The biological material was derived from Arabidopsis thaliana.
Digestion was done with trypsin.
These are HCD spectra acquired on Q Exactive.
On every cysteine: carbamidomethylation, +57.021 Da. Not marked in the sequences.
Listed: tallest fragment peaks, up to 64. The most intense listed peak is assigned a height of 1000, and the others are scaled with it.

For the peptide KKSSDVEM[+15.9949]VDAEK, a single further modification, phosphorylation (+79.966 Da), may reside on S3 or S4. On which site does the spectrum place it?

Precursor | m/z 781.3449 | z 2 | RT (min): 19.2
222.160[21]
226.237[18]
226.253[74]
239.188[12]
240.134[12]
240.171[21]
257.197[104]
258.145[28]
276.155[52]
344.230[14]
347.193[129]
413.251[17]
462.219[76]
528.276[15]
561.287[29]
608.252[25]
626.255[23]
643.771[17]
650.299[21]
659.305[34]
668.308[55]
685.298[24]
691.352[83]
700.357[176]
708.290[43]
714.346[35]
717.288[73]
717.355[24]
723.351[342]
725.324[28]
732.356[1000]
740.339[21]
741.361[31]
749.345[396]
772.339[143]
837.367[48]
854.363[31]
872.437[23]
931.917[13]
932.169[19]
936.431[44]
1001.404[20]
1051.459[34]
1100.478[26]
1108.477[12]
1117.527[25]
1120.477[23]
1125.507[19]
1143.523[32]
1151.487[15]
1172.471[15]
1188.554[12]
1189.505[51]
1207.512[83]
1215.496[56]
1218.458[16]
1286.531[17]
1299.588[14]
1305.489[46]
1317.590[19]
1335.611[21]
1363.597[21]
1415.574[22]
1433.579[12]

The site of modification is S4; the peptide is KKSS[+79.9663]DVEM[+15.9949]VDAEK. There is a fit between b3 at 344.230 and y10 at 1218.458 and S4, and none between b3 at 344.230 and y10 at 1218.458 and S3.

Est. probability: 99%
Assigned peaks:
y2 +EK: 276.155
y3 +A: 347.193
y4 +D: 462.219
y5 +V: 561.287
y7 +EM[+15.9949]: 837.367
y8 +V: 936.431
y9 +D: 1051.459
y10 +S[+79.9663]: 1218.458
y11 +S: 1305.489
y12 +K: 1433.579
b2 +KK: 257.197
b3 +S: 344.230
b5 +S[+79.9663]D: 626.255
b6 +V: 725.324
b7 +E: 854.363
b8 +M[+15.9949]: 1001.404
b9 +V: 1100.478
b10 +D: 1215.496
b10^2: 608.252
b11 +A: 1286.531
b11^2: 643.771
b12 +E: 1415.574
b12^2: 708.290
y2-H2O: 258.145
y8-CH4SO: 872.437
y10-H3PO4: 1120.477
y11-H3PO4: 1207.512
y12-H3PO4: 1335.611
y12-H3PO4^2: 668.308
b2-H2O: 239.188
b2-NH3: 240.171
b4-H3PO4: 413.251
b5-H3PO4: 528.276
b10-H3PO4: 1117.527
b11-H3PO4: 1188.554
b12-H3PO4: 1317.590
b12-H3PO4^2: 659.305
p-H3PO4^2: 732.356
p-CH4SO^2: 749.345
p-H2O^2: 772.339